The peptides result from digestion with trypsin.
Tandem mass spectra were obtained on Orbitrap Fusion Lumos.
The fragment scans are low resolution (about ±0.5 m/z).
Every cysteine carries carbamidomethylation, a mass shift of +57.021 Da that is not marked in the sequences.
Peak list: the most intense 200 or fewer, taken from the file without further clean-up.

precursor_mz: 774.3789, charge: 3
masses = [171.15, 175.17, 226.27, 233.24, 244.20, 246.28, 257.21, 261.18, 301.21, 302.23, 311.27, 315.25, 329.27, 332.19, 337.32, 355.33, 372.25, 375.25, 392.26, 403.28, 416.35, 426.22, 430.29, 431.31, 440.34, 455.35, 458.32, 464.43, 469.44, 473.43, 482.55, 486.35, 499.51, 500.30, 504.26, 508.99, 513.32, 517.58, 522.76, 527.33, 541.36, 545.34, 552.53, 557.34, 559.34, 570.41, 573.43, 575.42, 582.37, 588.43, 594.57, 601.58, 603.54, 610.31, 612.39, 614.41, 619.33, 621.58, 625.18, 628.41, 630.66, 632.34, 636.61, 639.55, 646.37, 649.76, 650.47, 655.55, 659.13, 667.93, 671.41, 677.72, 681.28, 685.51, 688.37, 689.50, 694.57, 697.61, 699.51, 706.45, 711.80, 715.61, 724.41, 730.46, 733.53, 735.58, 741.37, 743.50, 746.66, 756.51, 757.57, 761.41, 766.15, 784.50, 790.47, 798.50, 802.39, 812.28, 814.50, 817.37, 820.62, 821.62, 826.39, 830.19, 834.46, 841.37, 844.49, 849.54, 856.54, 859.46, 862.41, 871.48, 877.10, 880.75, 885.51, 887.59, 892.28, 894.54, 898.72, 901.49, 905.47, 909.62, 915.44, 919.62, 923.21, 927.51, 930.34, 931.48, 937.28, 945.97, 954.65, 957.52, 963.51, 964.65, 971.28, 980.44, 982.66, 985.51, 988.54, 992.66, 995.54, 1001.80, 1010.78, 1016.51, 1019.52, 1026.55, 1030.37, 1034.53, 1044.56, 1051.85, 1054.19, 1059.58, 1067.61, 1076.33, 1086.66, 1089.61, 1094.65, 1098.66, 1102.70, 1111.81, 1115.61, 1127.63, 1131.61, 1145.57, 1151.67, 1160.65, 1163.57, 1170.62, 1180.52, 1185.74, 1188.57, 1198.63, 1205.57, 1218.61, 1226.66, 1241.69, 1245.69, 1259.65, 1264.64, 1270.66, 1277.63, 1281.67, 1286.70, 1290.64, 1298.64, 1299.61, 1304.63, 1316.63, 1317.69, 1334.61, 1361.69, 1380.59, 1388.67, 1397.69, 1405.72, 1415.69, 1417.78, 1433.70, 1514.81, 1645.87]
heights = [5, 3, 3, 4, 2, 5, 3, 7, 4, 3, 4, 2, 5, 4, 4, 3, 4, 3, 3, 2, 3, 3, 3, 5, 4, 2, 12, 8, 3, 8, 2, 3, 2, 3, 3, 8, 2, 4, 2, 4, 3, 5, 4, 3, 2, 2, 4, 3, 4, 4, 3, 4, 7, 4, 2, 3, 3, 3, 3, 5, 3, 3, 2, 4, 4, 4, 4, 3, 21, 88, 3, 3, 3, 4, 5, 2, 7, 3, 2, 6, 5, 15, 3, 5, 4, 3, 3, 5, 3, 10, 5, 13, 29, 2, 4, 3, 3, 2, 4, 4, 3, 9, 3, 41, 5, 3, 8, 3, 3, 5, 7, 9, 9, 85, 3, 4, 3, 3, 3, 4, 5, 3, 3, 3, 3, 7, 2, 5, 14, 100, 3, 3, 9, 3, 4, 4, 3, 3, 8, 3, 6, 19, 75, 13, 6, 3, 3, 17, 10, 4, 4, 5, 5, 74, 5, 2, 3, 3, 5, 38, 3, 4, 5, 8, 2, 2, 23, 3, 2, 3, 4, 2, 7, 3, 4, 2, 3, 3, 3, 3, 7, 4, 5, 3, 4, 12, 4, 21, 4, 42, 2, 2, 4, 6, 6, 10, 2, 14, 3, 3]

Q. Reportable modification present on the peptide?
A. No, none to report.

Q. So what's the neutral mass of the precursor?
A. 2320.115 Da, which is the difference m/z − 1.00728 multiplied by 3.

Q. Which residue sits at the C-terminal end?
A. Residue: arginine (R).

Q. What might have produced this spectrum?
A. VAMEMTQTLNVTERNVEEAR
Chance of being right: 0.99

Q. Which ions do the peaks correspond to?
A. b2 = 171.15, y1 = 175.17, y3 = 375.25, y4 = 504.26, y11^2 = 659.13, y12^2 = 715.61, y13^2 = 766.15, y14^2 = 830.19, y15-18^2 = 871.48, y15^2 = 880.75, y16-18^2 or y16-17^2 = 937.28, y16^2 = 945.97, b9-17 = 988.54, y17-18^2 or y17-17^2 = 1001.80, y17^2 = 1010.78, y18^2 = 1076.33, y19^2 = 1111.81, b11 = 1218.61, y11-17 = 1299.61, y11 = 1316.63, y11 13C = 1317.69